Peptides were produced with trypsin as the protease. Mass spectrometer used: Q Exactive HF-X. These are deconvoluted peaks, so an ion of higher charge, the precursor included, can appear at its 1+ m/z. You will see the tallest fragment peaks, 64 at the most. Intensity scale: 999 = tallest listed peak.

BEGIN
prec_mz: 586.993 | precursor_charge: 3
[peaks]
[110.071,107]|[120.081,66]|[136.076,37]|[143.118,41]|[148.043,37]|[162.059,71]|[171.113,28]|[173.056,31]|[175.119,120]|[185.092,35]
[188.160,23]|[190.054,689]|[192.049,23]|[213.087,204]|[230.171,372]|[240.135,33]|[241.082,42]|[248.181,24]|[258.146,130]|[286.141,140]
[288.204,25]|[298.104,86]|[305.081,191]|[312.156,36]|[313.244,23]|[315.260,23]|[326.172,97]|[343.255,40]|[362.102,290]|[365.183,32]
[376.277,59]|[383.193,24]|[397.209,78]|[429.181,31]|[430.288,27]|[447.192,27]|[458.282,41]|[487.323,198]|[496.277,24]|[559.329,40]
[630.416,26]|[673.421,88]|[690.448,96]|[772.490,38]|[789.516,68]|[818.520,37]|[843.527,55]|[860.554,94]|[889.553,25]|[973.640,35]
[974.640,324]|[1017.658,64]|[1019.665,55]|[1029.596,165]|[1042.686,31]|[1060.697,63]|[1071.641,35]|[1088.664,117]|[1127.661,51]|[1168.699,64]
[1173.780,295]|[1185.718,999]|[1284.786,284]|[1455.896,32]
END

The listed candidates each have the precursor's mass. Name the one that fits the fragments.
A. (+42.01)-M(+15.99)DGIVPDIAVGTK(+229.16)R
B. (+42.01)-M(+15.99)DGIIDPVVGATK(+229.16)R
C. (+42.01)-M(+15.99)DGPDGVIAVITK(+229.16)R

A, peptide (+42.01)-M(+15.99)DGIVPDIAVGTK(+229.16)R. The b and y ions that match come to 12 for A, 6 for B and 4 for C.

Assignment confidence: almost certain, 99%
Marked peaks: 175.12 -> y(1), 690.45 -> y(4), 789.52 -> y(5), 860.55 -> y(6), 973.64 -> y(7), 487.32 -> y(7)++, 1088.66 -> y(8), 1185.72 -> y(9), 1284.79 -> y(10), 190.05 -> b(1), 305.08 -> b(2), 362.10 -> b(3), 673.42 -> y(4)-NH3, 772.49 -> y(5)-NH3, 843.53 -> y(6)-NH3, 1071.64 -> y(8)-NH3, 1168.70 -> y(9)-NH3, 241.08 -> b(2)-CH4SO, 298.10 -> b(3)-CH4SO, 162.06 -> a(1), 143.12 -> internal GI-CO, 171.11 -> internal GI, 173.06 -> internal DG, 185.09 -> internal PD-CO, 213.09 -> internal PD, 240.14 -> internal VGT-H2O, 258.15 -> internal VGT, 286.14 -> internal DGI, 312.16 -> internal VPD, 326.17 -> internal PDI, 397.21 -> internal PDIA, 496.28 -> internal PDIAV, 230.17 -> intact tag